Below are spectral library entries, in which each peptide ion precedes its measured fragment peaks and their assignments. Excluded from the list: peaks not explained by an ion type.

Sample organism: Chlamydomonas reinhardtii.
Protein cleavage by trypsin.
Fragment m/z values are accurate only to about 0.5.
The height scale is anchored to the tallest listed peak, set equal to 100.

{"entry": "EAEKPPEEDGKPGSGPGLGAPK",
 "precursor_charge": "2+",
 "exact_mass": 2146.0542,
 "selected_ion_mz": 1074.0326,
 "masses": [1691.0,1689.9,1672.9,1367.8,1366.9,1211.6,1210.7,1193.7,1192.7,1123.7,1122.7,1065.3,1026.6,1025.5,1009.7,1007.5,974.3,938.6,937.6,909.8,845.8,753.4],
 "heights": [39,34,7,7,8,10,16,10,17,34,52,39,13,27,18,20,9,25,36,29,100,10],
 "ion": ["y18 isotope","y18","y18-NH3","y15 isotope","y15","b11 isotope","b11","b11-H2O isotope","b11-H2O","y13 isotope","y13","prec-H2O(2+)","b9 isotope","b9","y21(2+)","b9-H2O","y20(2+)","y11 isotope","y11","y19(2+)","y18(2+)","a7"]}
How sure: 99%

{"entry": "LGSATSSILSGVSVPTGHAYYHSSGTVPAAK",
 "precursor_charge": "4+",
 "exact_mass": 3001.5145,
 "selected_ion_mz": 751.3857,
 "masses": [1142.6,1087.3,965.7,945.1,922.2,916.1,892.5,872.7,858.6,829.7,812.5,773.6,725.4,717.5,696.3,582.2],
 "heights": [6,10,27,17,8,11,43,100,27,19,3,4,27,4,21,31],
 "ion": ["b13-H2O","y22(2+)","y19(2+)","y29(3+)","y18(2+)","y28(3+)","y27(3+)","y17(2+)","y26(3+)","y25(3+)","b9-H2O","y15(2+)","y22(3+)","b8","y21(3+)","y17(3+)"]}
How sure: 99%

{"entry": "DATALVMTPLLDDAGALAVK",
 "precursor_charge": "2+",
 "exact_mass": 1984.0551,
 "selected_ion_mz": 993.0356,
 "masses": [1670.0,1669.0,1556.9,1555.8,1514.9,1513.9,1496.9,1496.0,1415.8,1414.9,1398.9,1397.9,1396.9,1284.9,1283.9,1183.7,1182.8,1127.7,1126.7,1085.6,984.2,973.6,972.5,860.5,859.5,814.2,804.5,803.4,786.4,785.4,744.5,703.4,702.4,684.4,572.3,571.3,553.3,472.2,454.3,341.3,317.2],
 "heights": [4,5,3,2,10,12,3,3,31,33,3,7,5,33,39,71,100,4,4,2,5,3,5,4,11,3,16,37,10,22,4,3,9,4,4,15,7,9,3,3,2],
 "ion": ["b17 isotope","b17","b16 isotope","b16","y15 isotope","y15","y15-NH3","y15-H2O","y14 isotope","y14","y14-NH3 isotope","y14-NH3","y14-H2O","y13 isotope","y13","y12 isotope","y12","b11 isotope","b11","y11","prec-H2O(2+)","y10 isotope","y10","y9 isotope","y9","y16(2+)","b8 isotope","b8","b8-H2O isotope","b8-H2O","y8","b7 isotope","b7","b7-H2O","b6 isotope","b6","b6-H2O","b5","b5-H2O","b4-H2O","y3"]}
How sure: 99%

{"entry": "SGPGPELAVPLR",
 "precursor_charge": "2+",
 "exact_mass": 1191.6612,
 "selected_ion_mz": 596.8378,
 "masses": [952.7,951.6,895.5,894.6,809.5,808.5,791.4,790.5,710.4,709.4,691.4,668.5,639.3,638.3,620.3,587.6,556.4,555.4,553.5,524.9,485.3,484.3,447.9,386.4,385.3,299.2],
 "heights": [2,3,5,14,7,20,2,6,1,5,5,4,1,3,3,23,3,11,6,100,2,8,6,4,32,4],
 "ion": ["y9 isotope","y9","y8 isotope","y8","b9 isotope","b9","b9-H2O isotope","b9-H2O","b8 isotope","b8","b8-H2O","y6","b7 isotope","b7","b7-H2O","prec-H2O(2+)","y5 isotope","y5","y11(2+)","y10(2+)","y4 isotope","y4","y8(2+)","y3 isotope","y3","b4"]}
How sure: 99%